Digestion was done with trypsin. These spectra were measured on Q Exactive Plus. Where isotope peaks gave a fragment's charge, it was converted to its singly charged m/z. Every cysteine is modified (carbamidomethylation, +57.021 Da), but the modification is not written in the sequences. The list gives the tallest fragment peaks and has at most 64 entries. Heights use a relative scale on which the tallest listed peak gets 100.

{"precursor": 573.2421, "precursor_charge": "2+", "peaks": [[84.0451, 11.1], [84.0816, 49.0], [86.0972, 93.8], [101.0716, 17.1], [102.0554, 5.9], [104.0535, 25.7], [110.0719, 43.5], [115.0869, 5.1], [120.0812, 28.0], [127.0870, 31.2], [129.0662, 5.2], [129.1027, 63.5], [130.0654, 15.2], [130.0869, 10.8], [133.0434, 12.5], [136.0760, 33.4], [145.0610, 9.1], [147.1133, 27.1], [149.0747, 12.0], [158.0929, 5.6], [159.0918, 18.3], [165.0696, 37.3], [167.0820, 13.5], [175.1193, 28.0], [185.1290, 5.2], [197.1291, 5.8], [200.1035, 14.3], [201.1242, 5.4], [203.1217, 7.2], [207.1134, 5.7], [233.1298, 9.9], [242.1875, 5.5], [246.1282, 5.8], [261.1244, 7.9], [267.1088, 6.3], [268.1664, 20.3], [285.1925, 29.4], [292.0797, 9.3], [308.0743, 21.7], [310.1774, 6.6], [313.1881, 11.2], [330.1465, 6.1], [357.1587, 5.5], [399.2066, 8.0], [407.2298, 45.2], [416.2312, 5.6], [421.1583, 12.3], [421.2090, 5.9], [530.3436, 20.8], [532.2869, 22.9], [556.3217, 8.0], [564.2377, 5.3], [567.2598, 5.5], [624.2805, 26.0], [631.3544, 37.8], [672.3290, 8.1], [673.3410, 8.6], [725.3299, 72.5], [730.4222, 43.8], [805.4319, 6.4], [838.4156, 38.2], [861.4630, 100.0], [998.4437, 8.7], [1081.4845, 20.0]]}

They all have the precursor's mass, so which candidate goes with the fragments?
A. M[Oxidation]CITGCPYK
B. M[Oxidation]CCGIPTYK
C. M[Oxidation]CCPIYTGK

Answer: A

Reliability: 0.99
Explained peaks:
y1 147.11
y2 310.18
y3 407.23
y4 567.26
y5 624.28
y6 725.33
y7 838.42
y8 998.44
b2 308.07
b3 421.16
y1-H2O 129.10
y1-NH3 130.09
b3-CH4SO 357.16
parent-H2O^2 564.24
imm(K-NH3) 84.08
imm(L/I) 86.10
imm(M) 104.05
imm(C(cam)) 133.04
imm(Y) 136.08